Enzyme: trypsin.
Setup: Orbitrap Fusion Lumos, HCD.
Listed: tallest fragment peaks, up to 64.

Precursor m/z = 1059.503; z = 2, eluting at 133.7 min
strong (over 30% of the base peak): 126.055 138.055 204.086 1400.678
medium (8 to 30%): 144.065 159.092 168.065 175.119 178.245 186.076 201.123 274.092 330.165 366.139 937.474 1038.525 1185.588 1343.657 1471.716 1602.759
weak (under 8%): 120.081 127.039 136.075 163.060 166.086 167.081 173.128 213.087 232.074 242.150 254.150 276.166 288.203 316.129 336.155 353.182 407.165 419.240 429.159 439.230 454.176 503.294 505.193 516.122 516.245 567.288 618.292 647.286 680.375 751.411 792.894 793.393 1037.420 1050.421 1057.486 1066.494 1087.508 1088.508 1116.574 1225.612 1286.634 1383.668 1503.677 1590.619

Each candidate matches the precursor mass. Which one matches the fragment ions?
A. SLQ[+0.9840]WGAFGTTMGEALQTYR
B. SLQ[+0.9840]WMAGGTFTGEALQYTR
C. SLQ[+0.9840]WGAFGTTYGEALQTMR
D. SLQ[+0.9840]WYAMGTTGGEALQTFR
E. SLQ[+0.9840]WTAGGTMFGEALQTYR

B, that is, SLQ[+0.9840]WMAGGTFTGEALQYTR. Compare the matched b and y ions: 10 for A, 18 for B, 5 for C, 5 for D and 10 for E.

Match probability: 99%
Fragment matches: 120.081 F immonium | 136.075 Y immonium | 159.092 W immonium | 173.128 a2 | 175.119 y1 | 201.123 b2 | 276.166 y2 | 330.165 b3 | 439.230 y3 | 516.245 b4 | 567.288 y4 | 647.286 b5 | 680.375 y5 | 751.411 y6 | 937.474 y8 | 1038.525 y9 | 1185.588 y10 | 1286.634 y11 | 1343.657 y12 | 1400.678 y13 | 1471.716 y14 | 1602.759 y15